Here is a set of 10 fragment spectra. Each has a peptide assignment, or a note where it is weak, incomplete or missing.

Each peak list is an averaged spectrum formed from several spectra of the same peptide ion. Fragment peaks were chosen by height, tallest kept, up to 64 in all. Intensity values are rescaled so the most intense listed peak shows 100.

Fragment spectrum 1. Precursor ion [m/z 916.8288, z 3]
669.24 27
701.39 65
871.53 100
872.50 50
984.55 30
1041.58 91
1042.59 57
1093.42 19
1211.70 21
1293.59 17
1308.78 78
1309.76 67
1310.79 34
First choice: TFVPGQSN(+0.98)NAYIFPGLGLGLVISGAVR [0.35]; TFVPGQSNN(+0.98)AYIFPGLGLGLVISGAVR [0.35]; TFVPGQ(+0.98)SNNAYIFPGLGLGLVISGAVR [0.20]
The doubt is over which residue is modified.
Annotation (top candidate):
701.39  y7
871.53  y9
984.55  y10
1041.58  y11
1211.70  y13
1308.78  y14
1293.59  b12
872.50  y9 iso1
1042.59  y11 iso1
1309.76  y14 iso1

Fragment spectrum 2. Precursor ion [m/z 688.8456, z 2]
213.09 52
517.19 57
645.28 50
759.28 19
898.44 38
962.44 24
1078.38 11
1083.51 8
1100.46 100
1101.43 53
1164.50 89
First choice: VISDGM(+15.99)LQAAAER [0.90]
Annotation:
517.19  y5
645.28  y6
962.44  y9
1164.50  y11
213.09  b2

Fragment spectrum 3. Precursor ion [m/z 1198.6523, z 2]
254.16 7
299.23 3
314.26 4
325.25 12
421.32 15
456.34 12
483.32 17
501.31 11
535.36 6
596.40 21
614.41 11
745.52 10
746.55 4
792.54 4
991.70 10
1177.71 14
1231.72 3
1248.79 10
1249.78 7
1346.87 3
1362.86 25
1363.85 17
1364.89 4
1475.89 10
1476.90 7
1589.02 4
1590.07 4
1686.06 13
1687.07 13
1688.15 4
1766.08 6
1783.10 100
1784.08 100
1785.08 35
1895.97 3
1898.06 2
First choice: SASPSALPPLINAGEVFGLFPVGR [0.90]
Annotation:
745.52  y7
991.70  y9
1177.71  y11
1248.79  y12
1362.86  y13
1475.89  y14
1589.02  y15
1686.06  y16
1783.10  y17
501.31  b6
614.41  b7
314.26  y3-NH3
1231.72  y12-NH3
1766.08  y17-NH3
325.25  b4-H2O
483.32  b6-H2O
596.40  b7-H2O
746.55  y7 iso1
1249.78  y12 iso1
1363.85  y13 iso1
1590.07  y15 iso1
1687.07  y16 iso1
1784.08  y17 iso1

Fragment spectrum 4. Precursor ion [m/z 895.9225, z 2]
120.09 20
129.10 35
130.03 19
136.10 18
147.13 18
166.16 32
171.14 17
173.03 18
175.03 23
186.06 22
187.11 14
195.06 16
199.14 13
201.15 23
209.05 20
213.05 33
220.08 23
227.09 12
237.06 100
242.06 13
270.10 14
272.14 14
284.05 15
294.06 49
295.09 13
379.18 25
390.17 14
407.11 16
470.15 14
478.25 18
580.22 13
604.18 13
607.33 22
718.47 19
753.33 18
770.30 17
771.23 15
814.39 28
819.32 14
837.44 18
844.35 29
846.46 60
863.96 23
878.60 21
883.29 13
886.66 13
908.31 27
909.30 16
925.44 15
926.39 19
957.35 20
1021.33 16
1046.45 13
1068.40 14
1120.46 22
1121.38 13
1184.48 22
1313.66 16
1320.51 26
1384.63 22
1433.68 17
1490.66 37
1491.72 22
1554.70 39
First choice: VHGLAEYIAQEEM(+15.99)ER [0.99]
Annotation:
175.03  y1
580.22  y4
908.31  y7
1021.33  y8
1184.48  y9
1313.66  y10
1384.63  y11
1554.70  y13
846.46  y14^2
237.06  b2
294.06  b3
407.11  b4
478.25  b5
607.33  b6
770.30  b7
883.29  b8
819.32  y6-H2O
209.05  a2
379.18  a4
837.44  y14-H2O^2 or y6
136.10  Imm-Y
909.30  y7 iso1

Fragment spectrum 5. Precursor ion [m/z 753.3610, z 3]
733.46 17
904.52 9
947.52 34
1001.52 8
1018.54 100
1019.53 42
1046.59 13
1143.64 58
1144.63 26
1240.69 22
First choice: RSGTAFPADDPPVDVQTEEAR [0.90]
Annotation:
733.46  y6
947.52  y8
1046.59  y9
1143.64  y10
1240.69  y11
1018.54  b10
1001.52  b10-NH3
1019.53  b10 iso1
1144.63  y10 iso1

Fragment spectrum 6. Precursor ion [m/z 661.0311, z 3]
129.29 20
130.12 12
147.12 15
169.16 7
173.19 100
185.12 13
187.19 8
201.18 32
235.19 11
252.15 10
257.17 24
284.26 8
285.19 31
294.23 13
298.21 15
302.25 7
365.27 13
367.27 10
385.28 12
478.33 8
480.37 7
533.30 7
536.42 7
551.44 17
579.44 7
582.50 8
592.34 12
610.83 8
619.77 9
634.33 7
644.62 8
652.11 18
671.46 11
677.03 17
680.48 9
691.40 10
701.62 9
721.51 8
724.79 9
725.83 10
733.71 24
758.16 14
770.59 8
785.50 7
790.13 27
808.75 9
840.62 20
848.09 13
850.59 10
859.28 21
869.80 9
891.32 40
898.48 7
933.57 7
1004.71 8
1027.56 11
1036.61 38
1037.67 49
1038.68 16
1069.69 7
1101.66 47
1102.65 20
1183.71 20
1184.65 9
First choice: SLTTIINHPAEIVNM(+15.99)LAK [0.99]
Annotation:
147.12  y1
478.33  y4
592.34  y5
691.40  y6
933.57  y8
1004.71  y9
1101.66  y10
551.44  y10^2
619.77  y11^2
677.03  y12^2
733.71  y13^2
790.13  y14^2
840.62  y15^2
891.32  y16^2
201.18  b2
302.25  b3
284.26  b3-H2O
385.28  b4-H2O
480.37  b9-H2O^2
173.19  a2
1102.65  y10 iso1

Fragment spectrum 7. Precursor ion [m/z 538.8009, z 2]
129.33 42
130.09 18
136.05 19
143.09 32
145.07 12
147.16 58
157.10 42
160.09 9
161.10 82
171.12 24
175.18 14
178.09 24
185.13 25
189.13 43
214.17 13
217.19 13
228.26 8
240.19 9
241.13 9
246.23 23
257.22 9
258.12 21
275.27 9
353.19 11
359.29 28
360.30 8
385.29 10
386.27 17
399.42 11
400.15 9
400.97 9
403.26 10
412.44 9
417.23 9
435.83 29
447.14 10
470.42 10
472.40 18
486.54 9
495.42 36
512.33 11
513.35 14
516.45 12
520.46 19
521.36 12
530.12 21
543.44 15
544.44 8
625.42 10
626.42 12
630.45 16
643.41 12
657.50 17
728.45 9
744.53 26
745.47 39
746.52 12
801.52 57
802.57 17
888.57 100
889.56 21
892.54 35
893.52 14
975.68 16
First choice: TSSGSNALLVK [0.99]
Annotation:
147.16  y1
246.23  y2
359.29  y3
472.40  y4
543.44  y5
657.50  y6
744.53  y7
801.52  y8
888.57  y9
975.68  y10
189.13  b2
228.26  y2-H2O
171.12  b2-H2O
258.12  b3-H2O
161.10  a2
530.12  precursor-H2O^2
360.30  y3 iso1
802.57  y8 iso1
889.56  y9 iso1

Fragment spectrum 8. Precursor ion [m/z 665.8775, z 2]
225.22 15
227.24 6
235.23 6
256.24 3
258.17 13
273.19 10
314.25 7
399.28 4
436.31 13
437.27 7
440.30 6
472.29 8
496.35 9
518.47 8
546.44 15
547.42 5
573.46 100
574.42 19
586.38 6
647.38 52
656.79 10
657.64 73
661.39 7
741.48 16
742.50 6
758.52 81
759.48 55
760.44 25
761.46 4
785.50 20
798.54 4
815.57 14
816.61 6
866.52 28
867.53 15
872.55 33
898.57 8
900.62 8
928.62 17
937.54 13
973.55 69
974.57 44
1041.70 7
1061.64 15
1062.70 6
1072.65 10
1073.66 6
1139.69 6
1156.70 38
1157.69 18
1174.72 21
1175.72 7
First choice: RIYLPDGLLDR [0.99]
Annotation:
573.46  y5
785.50  y7
898.57  y8
1061.64  y9
1174.72  y10
546.44  b4
758.52  b6
815.57  b7
928.62  b8
1041.70  b9
1156.70  b10
273.19  y2-NH3
741.48  b6-NH3
798.54  b7-NH3
1139.69  b10-NH3
518.47  a4
900.62  a8
656.79  precursor-H2O^2
547.42  b4 iso1
574.42  y5 iso1
742.50  b6-NH3 iso1
816.61  b7 iso1
1062.70  y9 iso1
1175.72  y10 iso1

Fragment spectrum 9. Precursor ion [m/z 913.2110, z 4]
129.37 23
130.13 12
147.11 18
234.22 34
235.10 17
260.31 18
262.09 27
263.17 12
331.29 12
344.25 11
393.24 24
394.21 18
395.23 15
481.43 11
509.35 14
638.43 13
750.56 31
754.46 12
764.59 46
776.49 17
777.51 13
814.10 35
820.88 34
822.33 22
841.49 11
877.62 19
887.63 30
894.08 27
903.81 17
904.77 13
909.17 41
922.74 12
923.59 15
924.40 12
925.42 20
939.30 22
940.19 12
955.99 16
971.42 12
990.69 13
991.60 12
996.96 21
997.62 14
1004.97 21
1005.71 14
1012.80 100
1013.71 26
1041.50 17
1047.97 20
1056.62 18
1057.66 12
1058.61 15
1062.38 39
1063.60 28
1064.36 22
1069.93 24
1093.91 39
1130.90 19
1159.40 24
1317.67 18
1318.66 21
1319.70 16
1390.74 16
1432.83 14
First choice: SGGGIHEFADSQFGHVFAYGLSRPAAITNMSLALK [0.99]
Annotation:
147.11  y1
260.31  y2
331.29  y3
776.49  y7
877.62  y8
990.69  y9
903.81  y17^2
939.30  y18^2
1012.80  y19^2
1062.38  y20^2
754.46  y21^3
1159.40  y22^2
894.08  y25^3
955.99  y27^3
1093.91  y30^3
509.35  b6
638.43  b7
393.24  b8^2
971.42  b10
1058.61  b11
1390.74  b14
764.59  b15^2
814.10  b16^2
925.42  b27^3
996.96  b29^3
822.33  y23^3 or y16^2
887.63  b17^2 or b26^3
1130.90  y21^2 or b33^3

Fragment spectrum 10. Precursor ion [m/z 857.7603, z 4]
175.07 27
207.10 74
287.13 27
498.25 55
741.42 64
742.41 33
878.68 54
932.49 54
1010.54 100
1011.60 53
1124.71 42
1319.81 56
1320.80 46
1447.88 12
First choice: SFITGKPLFGTLIALLHNGKPVIGVIDQPILR [0.90]
Annotation:
175.07  y1
498.25  y4
741.42  y6
1010.54  y9
1319.81  y12
1447.88  y13
878.68  y16^2
932.49  y26^3
207.10  a2
742.41  y6 iso1
1011.60  y9 iso1
1320.80  y12 iso1

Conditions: Sample from Zea mays. The technique used to fragment the peptides was HCD. Low-resolution MS/MS; allow 0.5 m/z on fragment masses.